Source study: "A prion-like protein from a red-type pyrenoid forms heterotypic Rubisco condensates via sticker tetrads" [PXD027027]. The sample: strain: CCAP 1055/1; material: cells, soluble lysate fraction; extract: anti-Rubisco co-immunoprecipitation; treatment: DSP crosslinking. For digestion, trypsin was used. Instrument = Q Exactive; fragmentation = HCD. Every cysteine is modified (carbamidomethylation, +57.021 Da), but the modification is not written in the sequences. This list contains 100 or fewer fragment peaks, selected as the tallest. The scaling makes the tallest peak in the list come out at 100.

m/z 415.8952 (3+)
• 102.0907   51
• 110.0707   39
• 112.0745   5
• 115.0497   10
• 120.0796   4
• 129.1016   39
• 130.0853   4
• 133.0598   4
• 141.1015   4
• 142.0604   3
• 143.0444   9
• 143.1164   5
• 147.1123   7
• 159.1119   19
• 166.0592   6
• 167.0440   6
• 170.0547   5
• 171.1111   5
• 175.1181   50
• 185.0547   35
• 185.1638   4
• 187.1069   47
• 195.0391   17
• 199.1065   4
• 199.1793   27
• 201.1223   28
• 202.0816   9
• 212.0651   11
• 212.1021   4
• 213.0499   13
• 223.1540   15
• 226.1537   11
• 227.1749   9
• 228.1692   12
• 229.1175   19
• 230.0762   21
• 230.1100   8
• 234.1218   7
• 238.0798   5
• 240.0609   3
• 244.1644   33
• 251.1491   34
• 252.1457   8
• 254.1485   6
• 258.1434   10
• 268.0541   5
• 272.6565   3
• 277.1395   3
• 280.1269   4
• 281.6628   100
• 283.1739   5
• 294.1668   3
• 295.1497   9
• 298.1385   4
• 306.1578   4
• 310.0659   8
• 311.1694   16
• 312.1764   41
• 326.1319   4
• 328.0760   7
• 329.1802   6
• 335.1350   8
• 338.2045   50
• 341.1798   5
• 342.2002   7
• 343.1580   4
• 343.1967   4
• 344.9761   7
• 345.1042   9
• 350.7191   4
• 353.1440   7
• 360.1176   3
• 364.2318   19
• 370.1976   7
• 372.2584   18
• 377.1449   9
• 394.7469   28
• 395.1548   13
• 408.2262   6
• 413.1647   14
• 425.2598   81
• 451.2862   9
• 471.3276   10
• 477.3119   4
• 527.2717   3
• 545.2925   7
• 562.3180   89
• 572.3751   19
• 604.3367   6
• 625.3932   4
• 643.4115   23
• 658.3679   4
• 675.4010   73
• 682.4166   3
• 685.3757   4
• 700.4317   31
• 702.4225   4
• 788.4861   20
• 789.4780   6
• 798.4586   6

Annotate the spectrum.
175.1181 is y1, 312.1764 is y2, 425.2598 is y3, 562.3180 is y4, 281.6628 is y4²⁺, 675.4010 is y5, 338.2045 is y5²⁺, 788.4861 is y6, 394.7469 is y6²⁺, 451.2862 is y7²⁺, 230.0762 is b2, 345.1042 is b3, 294.1668 is y2-H2O, 295.1497 is y2-NH3, 545.2925 is y4-NH3, 212.0651 is b2-H2O, 213.0499 is b2-NH3, 328.0760 is b3-NH3, 527.2717 is b9-H2O²⁺, 202.0816 is a2, 199.1793 is LI-CO internal, 201.1223 is DL-CO internal, 223.1540 is LH-CO internal, 227.1749 is LI internal, 229.1175 is DL internal, 251.1491 is LH internal, 342.2002 is DLI internal, 343.1580 is NDL internal, 364.2318 is ILH internal, 110.0707 is Imm-H

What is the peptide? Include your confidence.
DNDLILHLHR
Assignment confidence: very strong, 99%
Alternative assignments: none

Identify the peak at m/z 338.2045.
Ion: y5²⁺. m/z: 338.2045. Corresponds to the last 5 residues (LHLHR), charge 2+.

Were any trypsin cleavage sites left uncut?
Missed sites: 0.

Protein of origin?
Ribulose bisphosphate carboxylase large chain (rbcL, Q9TK52), residues 289 to 298.